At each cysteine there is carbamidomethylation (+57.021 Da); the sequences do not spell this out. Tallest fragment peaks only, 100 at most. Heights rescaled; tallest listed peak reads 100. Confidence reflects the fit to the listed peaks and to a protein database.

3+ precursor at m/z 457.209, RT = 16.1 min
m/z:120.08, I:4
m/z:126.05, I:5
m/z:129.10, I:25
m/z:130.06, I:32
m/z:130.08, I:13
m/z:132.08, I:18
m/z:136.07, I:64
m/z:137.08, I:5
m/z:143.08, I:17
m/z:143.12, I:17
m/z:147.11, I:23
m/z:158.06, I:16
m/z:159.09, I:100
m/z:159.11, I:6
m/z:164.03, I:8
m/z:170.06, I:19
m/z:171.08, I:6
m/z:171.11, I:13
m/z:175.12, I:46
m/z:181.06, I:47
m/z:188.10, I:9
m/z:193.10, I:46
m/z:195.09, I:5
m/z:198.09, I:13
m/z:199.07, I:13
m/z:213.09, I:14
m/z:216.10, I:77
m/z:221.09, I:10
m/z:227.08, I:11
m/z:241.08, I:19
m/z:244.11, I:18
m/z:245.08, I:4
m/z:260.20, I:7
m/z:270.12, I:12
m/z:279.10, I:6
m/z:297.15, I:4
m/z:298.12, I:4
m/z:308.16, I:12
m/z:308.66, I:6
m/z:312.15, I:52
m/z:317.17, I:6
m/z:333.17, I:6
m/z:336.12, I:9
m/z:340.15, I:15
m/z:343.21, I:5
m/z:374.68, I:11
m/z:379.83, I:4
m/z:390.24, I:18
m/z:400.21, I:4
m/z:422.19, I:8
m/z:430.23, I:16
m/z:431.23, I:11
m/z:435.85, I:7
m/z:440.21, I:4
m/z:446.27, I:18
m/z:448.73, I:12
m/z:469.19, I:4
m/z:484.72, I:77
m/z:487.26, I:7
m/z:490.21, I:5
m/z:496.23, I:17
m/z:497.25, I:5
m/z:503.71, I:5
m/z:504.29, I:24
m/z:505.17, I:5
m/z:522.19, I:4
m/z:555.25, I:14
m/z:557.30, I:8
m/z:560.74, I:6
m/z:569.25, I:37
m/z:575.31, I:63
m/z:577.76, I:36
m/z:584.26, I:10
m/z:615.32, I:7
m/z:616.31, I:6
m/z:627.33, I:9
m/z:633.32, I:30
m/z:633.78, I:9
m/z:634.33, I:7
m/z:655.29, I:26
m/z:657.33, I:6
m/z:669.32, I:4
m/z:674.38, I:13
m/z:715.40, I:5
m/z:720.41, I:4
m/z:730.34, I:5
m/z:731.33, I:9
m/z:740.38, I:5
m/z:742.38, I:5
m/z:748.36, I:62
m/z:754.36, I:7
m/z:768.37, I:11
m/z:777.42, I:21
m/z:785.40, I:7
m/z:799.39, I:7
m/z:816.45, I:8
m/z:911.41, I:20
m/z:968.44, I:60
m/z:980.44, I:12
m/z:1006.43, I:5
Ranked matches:
1) SQWGYDENSKR | very high
Molecular formula: C58H84N18O21
Calculated mass: 1368.6058 Da
Explained intensity: 49%
Bonds covered: 8 of 10
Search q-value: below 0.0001
Species: Caenorhabditis elegans
Peak labels:
136.07,imm. Y
137.08,imm. Y 13C
159.09,imm. W
175.12,y1
188.10,a2
193.10,GY-CO internal
198.09,b2-H2O
199.07,b2-NH3
216.10,b2
221.09,GY internal
244.11,WG internal
245.08,DE internal
279.10,YD internal
308.16,y5-H2O++
317.17,y5++
336.12,GYD internal
374.68,y6++
390.24,y3
484.72,y8++
487.26,y4-NH3
504.29,y4
522.19,WGYD internal
569.25,y9-NH3++
577.76,y9++
615.32,y5-H2O
616.31,y5-NH3
730.34,y6-H2O
731.33,y6-NH3
748.36,y6
911.41,y7
968.44,y8

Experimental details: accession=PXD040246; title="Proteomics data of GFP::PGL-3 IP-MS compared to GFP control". Material from Caenorhabditis elegans was analysed. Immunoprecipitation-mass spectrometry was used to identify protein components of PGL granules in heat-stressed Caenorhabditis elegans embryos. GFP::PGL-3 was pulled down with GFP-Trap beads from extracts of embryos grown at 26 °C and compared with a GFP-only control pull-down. Experimental condition: material: embryos; treatment: heat stress (26 °C); extract: GFP-Trap immunoprecipitation. Protein cleavage by trypsin. Instrument: Orbitrap Exploris 480; fragmentation: HCD.